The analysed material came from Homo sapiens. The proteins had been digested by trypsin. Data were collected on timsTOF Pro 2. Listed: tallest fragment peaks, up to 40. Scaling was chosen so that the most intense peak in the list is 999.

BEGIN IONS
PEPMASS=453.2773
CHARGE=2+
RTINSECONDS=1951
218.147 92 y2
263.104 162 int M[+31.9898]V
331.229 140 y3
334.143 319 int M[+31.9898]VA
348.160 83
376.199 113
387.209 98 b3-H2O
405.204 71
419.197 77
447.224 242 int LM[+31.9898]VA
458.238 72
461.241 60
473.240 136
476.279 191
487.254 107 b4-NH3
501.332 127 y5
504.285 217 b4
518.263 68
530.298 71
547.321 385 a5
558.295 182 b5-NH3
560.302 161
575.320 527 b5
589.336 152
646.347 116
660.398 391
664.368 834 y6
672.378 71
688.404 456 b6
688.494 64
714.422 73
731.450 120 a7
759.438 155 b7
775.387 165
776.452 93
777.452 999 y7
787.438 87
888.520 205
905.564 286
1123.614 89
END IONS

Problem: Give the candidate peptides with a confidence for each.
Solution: KLM[+31.9898]VALAK
P(correct): 90%

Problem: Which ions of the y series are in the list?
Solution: y2, y3, y5, y6 and y7.

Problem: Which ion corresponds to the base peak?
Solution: The ion y7 gives the peak at m/z 777.452; it corresponds to the last 7 residues (LMVALAK), charge 1+.